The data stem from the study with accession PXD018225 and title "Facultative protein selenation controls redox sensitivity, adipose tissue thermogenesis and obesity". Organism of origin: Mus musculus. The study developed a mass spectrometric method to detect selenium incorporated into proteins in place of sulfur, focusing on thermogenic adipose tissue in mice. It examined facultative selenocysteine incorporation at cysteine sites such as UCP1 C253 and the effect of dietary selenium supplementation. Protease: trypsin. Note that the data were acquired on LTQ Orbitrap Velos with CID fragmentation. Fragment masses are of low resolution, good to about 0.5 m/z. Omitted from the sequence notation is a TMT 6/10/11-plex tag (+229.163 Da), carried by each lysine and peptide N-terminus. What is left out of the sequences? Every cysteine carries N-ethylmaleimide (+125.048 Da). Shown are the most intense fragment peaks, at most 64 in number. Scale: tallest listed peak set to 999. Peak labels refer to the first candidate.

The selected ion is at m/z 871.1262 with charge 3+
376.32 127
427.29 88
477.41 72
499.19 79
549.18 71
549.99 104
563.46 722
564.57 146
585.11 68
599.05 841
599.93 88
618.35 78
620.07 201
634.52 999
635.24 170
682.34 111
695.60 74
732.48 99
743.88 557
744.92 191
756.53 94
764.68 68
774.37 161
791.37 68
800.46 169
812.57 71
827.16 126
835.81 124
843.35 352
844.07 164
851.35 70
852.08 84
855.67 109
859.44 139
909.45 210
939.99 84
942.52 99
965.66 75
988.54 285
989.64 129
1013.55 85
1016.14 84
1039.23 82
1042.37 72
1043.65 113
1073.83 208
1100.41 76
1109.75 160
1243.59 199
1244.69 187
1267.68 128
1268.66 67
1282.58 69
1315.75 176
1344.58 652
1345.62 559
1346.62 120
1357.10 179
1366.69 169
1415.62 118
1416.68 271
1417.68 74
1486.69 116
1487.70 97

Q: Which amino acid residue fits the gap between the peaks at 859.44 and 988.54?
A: The spacing comes out at 129.10. That corresponds to glutamate (E), residue mass 129.04.

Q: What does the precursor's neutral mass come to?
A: 2610.357 Da, obtained as 3 × (m/z − 1.00728).

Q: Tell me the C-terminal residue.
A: R = arginine.

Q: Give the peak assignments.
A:
* 682.34 = y6
* 942.52 = y8 +FL
* 1013.55 = y9 +A
* 1100.41 = y10 +S
* 1344.58 = y12 +PF
* 1415.62 = y13 +A
* 1486.69 = y14 +A
* 743.88 = y14(2+)
* 812.57 = y15(2+) +H
* 585.11 = y16(3+) +E
* 618.35 = b3 +LQF
* 859.44 = b5 +LQ
* 988.54 = b6 +E
* 563.46 = b7(2+) +H
* 599.05 = b8(2+) +A
* 1267.68 = b9 +A
* 634.52 = b9(2+)
* 756.53 = b11(2+) +PF
* 835.81 = b13(2+) +SA
* 909.45 = b14(2+) +F
* 965.66 = b15(2+) +L
* 1016.14 = b16(2+) +T
* 1073.83 = b17(2+) +D
* 989.64 = b6 iso1
* 1268.66 = b9 iso1
* 1345.62 = y12 iso1
* 1487.70 = y14 iso1

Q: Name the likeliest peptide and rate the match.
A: LQFLQEHAAPFSAFLTDSFGR
P(correct): 99%
Competing matches: n/a

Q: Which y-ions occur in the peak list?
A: y6, y8, y9, y10, y12, y13, y14, y15 and y16.

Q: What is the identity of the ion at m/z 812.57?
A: m/z 812.57: y15(2+), the last 15 residues (HAAPFSAFLTDSFGR), charge 2+.

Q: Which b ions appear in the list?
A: b3, b5, b6, b7, b8, b9, b11, b13, b14, b15, b16 and b17.